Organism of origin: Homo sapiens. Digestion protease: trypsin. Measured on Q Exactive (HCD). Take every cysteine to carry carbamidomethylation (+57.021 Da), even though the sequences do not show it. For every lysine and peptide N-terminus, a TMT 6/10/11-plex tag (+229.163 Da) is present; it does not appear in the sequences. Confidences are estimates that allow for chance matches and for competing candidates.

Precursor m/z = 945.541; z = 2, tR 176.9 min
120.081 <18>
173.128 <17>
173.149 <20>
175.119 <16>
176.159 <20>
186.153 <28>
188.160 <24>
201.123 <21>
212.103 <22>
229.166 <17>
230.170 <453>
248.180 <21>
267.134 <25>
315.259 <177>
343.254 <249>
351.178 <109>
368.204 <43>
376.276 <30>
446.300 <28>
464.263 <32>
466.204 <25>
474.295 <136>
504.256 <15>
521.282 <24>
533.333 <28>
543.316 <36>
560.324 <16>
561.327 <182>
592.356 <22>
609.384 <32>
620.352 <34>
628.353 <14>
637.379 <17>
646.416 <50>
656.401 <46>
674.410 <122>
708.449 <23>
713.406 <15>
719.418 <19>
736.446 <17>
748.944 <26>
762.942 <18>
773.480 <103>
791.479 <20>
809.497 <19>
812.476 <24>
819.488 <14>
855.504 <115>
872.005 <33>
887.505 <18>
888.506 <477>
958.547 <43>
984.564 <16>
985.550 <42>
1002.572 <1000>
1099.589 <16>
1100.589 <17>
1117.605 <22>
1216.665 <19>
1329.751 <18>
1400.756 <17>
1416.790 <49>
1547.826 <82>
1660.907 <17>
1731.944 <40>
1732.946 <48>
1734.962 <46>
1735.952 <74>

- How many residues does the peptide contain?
  15 residues in total.

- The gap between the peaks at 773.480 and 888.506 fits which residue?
  The difference is 115.026, which corresponds to aspartate (D), residue mass 115.027.

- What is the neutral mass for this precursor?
  Computed: 1889.067 Da. Method: (m/z − 1.00728) × 2.

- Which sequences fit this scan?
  {"IMSIVDPNRLGVVTF": 0.99}

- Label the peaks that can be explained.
  120.081: immonium F
173.128: internal SI-CO
201.123: internal SI
212.103: internal PN
230.170: tag ion
267.134: y2
315.259: a1
343.254: b1
368.204: internal PNR
446.300: a2
474.295: b2
533.333: a3
543.316: b3-H2O
561.327: b3
628.353: b9^2
637.379: internal PNRLGV
646.416: a4
656.401: b4-H2O
674.410: b4
713.406: b11^2
762.942: b12^2
773.480: b5
791.479: y7
812.476: b13^2
887.505: y8-H2O
888.506: b6
984.564: y9-H2O
985.550: b7
1002.572: y9
1117.605: y10
1216.665: y11
1329.751: y12
1416.790: y13
1547.826: y14

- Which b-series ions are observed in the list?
  b1, b2, b3, b4, b5, b6, b7, b9, b11, b12 and b13.

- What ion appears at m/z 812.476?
  The ion observed at m/z 812.476 is b13^2. It represents the first 13 residues (IMSIVDPNRLGVV), charge 2+.

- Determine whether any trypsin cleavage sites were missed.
  No cut occurred after R9, so the count is 1.

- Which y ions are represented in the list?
  y2, y7, y9, y10, y11, y12, y13 and y14.